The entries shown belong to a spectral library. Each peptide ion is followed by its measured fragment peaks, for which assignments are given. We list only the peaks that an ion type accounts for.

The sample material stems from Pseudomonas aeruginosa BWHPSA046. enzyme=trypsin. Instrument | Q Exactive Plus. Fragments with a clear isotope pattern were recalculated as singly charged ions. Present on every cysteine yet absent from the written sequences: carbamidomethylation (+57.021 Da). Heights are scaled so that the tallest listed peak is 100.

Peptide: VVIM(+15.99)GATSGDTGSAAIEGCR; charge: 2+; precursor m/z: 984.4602
175.120 18 y1
199.144 17 b2
318.152 9 int. IM(+15.99)G
459.269 10 b4
521.211 24 y4
634.287 10 y5
1021.474 15 y10
1193.528 34 y12
1280.569 82 y13
1381.608 100 y14
1509.670 44 y16
1656.722 12 y17
Estimated confidence: 99%